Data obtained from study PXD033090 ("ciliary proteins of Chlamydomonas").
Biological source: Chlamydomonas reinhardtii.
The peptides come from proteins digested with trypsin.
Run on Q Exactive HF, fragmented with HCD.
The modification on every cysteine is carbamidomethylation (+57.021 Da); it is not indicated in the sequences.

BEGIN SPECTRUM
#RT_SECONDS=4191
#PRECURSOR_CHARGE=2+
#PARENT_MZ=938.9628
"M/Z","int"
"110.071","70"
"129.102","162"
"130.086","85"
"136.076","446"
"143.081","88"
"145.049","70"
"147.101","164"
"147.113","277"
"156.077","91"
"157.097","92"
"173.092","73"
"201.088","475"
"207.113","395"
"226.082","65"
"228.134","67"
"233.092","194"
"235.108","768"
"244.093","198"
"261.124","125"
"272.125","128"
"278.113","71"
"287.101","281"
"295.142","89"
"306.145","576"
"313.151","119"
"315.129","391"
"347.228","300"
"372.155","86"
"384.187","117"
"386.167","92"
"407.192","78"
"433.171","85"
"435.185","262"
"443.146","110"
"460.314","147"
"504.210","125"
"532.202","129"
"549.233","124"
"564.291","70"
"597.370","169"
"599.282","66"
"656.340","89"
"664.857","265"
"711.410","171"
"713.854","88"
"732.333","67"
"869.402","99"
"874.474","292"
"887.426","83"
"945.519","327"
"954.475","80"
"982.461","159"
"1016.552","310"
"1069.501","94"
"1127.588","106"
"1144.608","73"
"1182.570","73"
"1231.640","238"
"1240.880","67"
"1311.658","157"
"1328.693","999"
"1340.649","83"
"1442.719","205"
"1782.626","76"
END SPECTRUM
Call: YAAENPSQAAYNHLSLK
Conf.: 99%
Modifications: none; Elemental formula: C83H125N23O27; Calculated mass: 1875.9115 Da; Error: -0.3 ppm; Intensity explained: 78%; Cleavages seen: 14 of 16; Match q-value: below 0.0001; From protein: Uncharacterized protein (CHLRE_14g611100v5, A0A2K3CX87); Protein's organism: Chlamydomonas reinhardtii; Precursor neutral mass: 1875.911 Da
What each peak is: 1328.693 = y12 | 235.108 = b2 | 306.145 = b3 | 201.088 = int. AE | 136.076 = imm Y | 207.113 = a2 | 315.129 = int. AEN | 945.519 = y8 | 1016.552 = y9 | 347.228 = y3 | 874.474 = y7 | 147.113 = y1 | 664.857 = y12 2+ | 435.185 = b4 | 1231.640 = y11 | 1442.719 = y13 | 244.093 = int. EN | 711.410 = y6 | 597.370 = y5 | 129.102 = y1-H2O | 1311.658 = y12-NH3 | 460.314 = y4 | 532.202 = b5-NH3 | 272.125 = int. AAE | 549.233 = b5 | 313.151 = int. PSQ | 384.187 = int. PSQA | 1127.588 = y10-NH3 | 386.167 = int. AAEN | 656.340 = y12-NH3 2+ | 295.142 = int. PSQ-H2O | 143.081 = int. AA | 130.086 = y1-NH3 | 407.192 = a4 | 173.092 = int. AE-CO | 1144.608 = y10 | 278.113 = int. YN | 564.291 = y10-NH3 2+ | 110.071 = imm H | 226.082 = int. EN-H2O